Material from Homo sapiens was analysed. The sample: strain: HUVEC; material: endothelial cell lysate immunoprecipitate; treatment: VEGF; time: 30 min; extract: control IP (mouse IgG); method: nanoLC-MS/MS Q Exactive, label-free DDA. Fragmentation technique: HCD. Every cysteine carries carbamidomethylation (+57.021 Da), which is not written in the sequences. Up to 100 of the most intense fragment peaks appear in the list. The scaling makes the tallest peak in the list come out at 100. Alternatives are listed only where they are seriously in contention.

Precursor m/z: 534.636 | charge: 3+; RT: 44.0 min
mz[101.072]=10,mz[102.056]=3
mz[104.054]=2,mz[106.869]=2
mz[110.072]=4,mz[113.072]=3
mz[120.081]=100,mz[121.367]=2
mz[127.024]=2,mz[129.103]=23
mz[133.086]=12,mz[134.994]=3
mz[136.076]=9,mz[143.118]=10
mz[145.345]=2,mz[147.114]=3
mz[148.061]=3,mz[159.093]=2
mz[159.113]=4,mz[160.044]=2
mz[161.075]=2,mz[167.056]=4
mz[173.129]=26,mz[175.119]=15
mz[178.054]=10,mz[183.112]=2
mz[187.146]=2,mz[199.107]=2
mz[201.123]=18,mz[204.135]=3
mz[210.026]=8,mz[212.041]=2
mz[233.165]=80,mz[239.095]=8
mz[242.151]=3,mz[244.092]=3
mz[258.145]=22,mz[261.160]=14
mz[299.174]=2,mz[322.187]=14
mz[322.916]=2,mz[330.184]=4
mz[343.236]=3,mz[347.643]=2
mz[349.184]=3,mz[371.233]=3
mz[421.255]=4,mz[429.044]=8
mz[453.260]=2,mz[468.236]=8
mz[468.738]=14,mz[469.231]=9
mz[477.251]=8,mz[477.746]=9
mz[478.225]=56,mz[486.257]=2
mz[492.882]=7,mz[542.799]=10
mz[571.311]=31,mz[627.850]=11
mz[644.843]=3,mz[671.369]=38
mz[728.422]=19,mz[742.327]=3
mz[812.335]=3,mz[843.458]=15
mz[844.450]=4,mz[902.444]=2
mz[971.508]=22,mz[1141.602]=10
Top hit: FISLGLQDGHLVFR
Conf.: 99%
Monoisotopic mass: 1600.8726 Da
Intensity explained: 62%
Backbone bonds with an ion: 9 of 13
Protein: Basement membrane-specific heparan sulfate proteoglycan core protein (HSPG2, P98160)
Position in protein: 4259-4272
Species: Homo sapiens
Observed mass: 1600.886 Da
Peak annotations: 101.072 (Q immonium); 110.072 (H immonium); 120.081 (F immonium); 173.129 (int. IS-CO); 175.119 (y1); 183.112 (int. IS-H2O); 201.123 (int. IS); 233.165 (a2); 242.151 (int. LQ); 244.092 (int. QD); 258.145 (int. SLG); 261.160 (b2); 299.174 (int. GLQ); 322.187 (y2); 330.184 (b3-H2O); 421.255 (y3); 477.251 (y8-H2O^2); 477.746 (y8-NH3^2); 486.257 (y8^2); 542.799 (y9^2); 571.311 (y10^2); 627.850 (y11^2); 671.369 (y12^2); 728.422 (y6); 971.508 (y8)